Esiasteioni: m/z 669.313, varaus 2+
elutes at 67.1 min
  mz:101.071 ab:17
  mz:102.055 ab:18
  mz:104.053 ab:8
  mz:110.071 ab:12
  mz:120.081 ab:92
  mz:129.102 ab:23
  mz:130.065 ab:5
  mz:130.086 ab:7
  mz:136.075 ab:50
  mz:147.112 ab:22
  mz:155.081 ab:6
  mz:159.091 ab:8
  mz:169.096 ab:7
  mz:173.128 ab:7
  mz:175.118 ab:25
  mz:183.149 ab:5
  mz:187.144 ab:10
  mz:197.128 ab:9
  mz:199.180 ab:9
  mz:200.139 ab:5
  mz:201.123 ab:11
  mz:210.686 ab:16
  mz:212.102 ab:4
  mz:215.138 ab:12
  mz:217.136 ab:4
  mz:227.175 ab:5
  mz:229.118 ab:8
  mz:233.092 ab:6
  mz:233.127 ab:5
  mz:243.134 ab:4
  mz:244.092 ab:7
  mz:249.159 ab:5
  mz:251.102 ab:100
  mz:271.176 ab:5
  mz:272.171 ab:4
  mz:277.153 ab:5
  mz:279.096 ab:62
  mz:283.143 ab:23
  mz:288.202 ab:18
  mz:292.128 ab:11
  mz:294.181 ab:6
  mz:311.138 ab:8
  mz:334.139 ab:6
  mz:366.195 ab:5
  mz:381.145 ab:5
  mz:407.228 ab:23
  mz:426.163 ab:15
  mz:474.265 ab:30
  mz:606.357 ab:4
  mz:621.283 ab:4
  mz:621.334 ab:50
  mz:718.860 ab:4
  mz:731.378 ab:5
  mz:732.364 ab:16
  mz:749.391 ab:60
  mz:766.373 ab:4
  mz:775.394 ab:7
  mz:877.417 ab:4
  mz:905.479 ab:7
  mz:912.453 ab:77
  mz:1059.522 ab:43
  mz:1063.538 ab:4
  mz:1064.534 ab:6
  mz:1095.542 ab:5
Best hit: DYFYQFGELR
Certainty: secure, 99%
Modifications: none
Chemical formula: C64H84N14O18
Share of listed intensity explained: 71%
Bond coverage: 7 of 9
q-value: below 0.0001
Protein: Pre-mRNA-splicing factor RBM22 (LOC116296755, A0A6P8I6M4)
Position in protein: 250-259
Precursor neutral mass: 1336.611 Da
Residues the ladder does not order: D1-Y2, G7-E8
Interpreted peaks:
- 101.071: immonium Q
- 102.055: immonium E
- 120.081: immonium F
- 136.075: immonium Y
- 175.118: y1
- 215.138: int. EL-CO
- 243.134: int. EL
- 251.102: a2
- 271.176: y2-NH3
- 279.096: b2
- 283.143: int. YF-CO
- 288.202: y2
- 292.128: int. YQ
- 311.138: int. YF
- 334.139: int. FGE
- 366.195: y6-H2O++
- 426.163: b3
- 474.265: y4
- 621.334: y5
- 731.378: y6-H2O
- 732.364: y6-NH3
- 749.391: y6
- 912.453: y7
- 1059.522: y8

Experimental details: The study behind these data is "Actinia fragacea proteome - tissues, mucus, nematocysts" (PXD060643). Sample source (organism): Actinia fragacea. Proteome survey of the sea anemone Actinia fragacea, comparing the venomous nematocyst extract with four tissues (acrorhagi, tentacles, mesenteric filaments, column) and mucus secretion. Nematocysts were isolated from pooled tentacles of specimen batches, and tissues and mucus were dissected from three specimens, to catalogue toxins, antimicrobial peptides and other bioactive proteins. Experimental condition: material: nematocysts; extract: SDT buffer protein extract, trypsin digest. Protease for the digest: trypsin. Instrument | Q Exactive HF.